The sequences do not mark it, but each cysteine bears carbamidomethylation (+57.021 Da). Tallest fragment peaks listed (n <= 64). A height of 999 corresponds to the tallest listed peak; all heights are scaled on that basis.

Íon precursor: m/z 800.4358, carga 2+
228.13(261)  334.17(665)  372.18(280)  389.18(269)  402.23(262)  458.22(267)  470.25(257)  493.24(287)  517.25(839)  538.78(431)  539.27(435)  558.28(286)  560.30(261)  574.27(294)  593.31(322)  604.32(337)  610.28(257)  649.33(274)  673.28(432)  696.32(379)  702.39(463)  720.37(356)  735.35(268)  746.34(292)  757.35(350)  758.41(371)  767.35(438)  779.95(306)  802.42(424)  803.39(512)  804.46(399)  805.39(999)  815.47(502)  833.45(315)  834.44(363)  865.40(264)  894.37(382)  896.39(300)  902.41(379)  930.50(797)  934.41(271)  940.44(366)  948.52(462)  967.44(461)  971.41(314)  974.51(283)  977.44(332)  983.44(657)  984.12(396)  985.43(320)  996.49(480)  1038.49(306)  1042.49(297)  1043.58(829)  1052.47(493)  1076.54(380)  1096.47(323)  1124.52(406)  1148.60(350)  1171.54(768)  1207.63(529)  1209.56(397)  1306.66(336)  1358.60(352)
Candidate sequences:
* ETINVIDIGSQVVGR (0.90)
Modified residues: none
Elemental formula: C68H118N20O24
Theoretical neutral mass: 1598.8628 Da
Mass error: -3.6 ppm
Share of listed intensity explained: 11%
Order not fixed by the main ion series: E1-N4, G9-R15
Fragment assignments: 702.39: y7, 815.47: y8, 930.50: y9, 1043.58: y10, 458.22: b4

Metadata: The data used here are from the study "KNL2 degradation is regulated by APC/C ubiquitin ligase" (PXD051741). In terms of species, the sample is from Arabidopsis thaliana. Sample details: extract: IgG bead affinity purification, in-gel tryptic digest. Enzyme: trypsin. MS used: maXis.